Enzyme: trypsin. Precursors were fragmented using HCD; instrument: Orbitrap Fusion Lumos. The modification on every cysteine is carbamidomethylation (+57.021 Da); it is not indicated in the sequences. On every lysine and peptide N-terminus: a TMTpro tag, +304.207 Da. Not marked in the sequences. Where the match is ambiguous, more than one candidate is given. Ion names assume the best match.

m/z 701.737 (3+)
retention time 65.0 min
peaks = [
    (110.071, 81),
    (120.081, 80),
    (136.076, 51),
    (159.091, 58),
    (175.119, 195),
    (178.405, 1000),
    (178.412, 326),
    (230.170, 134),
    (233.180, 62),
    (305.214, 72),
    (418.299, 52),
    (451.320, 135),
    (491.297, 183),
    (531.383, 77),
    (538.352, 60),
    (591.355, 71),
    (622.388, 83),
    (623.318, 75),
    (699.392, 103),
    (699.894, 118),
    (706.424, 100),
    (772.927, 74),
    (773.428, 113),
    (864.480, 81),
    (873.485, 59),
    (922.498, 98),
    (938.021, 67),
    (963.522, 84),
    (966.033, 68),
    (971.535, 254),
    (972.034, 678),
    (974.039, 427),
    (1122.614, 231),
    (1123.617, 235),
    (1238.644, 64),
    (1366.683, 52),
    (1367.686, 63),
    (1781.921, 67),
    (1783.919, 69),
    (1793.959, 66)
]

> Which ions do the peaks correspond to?
175.12 -> y1, 706.42 -> y6, 922.50 -> y8, 1122.61 -> y10, 1366.68 -> y12, 491.30 -> b3^2+, 591.36 -> b5^2+, 699.39 -> b7^2+, 772.93 -> b8^2+, 120.08 -> immonium F, 305.21 -> intact tag, 699.89 -> b7^2+ M+1, 773.43 -> b8^2+ M+1, 1123.62 -> y10 M+1, 1367.69 -> y12 M+1

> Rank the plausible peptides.
KEDSISEFLSLAR
ID confidence: confident, 99%

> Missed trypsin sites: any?
1 missed: after K1.